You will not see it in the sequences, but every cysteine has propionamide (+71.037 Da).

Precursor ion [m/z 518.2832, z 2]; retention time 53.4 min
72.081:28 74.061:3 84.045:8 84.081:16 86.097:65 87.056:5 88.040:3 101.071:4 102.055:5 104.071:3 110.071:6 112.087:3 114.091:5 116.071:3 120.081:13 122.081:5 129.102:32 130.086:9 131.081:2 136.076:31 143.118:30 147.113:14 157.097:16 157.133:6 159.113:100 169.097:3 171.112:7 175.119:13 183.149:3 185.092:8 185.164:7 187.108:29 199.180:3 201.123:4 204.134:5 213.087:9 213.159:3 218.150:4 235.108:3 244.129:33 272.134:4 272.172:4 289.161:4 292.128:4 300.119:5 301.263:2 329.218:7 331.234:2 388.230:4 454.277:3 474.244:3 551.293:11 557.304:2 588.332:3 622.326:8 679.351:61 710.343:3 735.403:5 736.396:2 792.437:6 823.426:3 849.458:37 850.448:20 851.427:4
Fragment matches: y1 +R = 175.119, y2 +N = 289.161, y3 +V = 388.230, y4 +Y = 551.293, y5 +A = 622.326, y6 +G = 679.351, y7 +I = 792.437, y8 +G = 849.458, b2 +SV = 187.108, b3 +G = 244.129, y2-NH3 = 272.134, b2-H2O = 169.097, a2 = 159.113, internal VG-CO = 129.102, internal GI-CO = 143.118, internal VG = 157.097, internal GI = 171.112, internal AY = 235.108, internal GAY = 292.128, imm. V = 72.081, imm. L/I = 86.097, imm. N = 87.056, imm. R-NH3 = 112.087, imm. Y = 136.076
Possible peptides:
1) SVGIGAYVNR (99%)
Matched intensity: 71% | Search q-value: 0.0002 | Residues the ladder does not order: S1-V2

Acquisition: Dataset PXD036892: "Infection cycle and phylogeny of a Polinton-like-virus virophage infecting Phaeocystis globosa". Digested with trypsin. Fragmentation | HCD.